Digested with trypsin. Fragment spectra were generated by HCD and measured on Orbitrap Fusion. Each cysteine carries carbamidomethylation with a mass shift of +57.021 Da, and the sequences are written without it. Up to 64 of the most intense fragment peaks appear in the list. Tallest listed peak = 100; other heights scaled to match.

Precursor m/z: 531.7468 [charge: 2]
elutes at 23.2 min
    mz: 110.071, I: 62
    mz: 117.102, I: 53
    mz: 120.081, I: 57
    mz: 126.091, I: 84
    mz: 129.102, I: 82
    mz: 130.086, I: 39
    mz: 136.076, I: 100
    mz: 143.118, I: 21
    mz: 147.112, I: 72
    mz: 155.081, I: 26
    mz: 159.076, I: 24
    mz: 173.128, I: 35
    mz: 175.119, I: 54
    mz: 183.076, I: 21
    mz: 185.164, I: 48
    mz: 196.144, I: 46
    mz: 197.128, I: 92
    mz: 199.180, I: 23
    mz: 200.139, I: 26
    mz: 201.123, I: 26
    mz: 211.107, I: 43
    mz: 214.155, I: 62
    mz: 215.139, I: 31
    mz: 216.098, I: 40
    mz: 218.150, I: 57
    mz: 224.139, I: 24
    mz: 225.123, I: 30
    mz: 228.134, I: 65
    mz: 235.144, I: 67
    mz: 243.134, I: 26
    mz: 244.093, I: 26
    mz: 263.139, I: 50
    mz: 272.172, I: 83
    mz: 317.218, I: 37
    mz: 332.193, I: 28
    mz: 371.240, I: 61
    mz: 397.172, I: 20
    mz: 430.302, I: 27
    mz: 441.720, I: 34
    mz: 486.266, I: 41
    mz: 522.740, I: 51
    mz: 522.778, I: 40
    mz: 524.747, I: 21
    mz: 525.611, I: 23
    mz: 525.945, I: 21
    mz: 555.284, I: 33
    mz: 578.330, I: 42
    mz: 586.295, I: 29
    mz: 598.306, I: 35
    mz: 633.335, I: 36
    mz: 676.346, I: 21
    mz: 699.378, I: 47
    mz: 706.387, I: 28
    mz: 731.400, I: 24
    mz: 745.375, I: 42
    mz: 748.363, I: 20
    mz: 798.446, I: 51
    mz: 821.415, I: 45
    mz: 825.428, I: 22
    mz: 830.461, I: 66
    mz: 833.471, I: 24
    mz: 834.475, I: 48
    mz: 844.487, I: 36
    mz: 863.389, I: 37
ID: QADDFDVPR - 0.99
Mods: none
Elemental formula: C45H67N13O17
Monoisotopic mass: 1061.4778 Da
Share of listed intensity explained: 17%
Cleavages seen: 7 of 8
Observed mass: 1061.479 Da
Labelled peaks:
m/z 120.081: imm F
m/z 175.119: y1
m/z 183.076: b2-NH3
m/z 272.172: y2
m/z 371.240: y3
m/z 486.266: y4
m/z 522.740: prec-H2O(2+)
m/z 633.335: y5
m/z 748.363: y6
m/z 863.389: y7
Likely co-fragmented peptide: QLDGAFVNAK [z=2] - y1 147.112, y2 218.150, y3 332.193, y5 578.330, y7 706.387, y8 821.415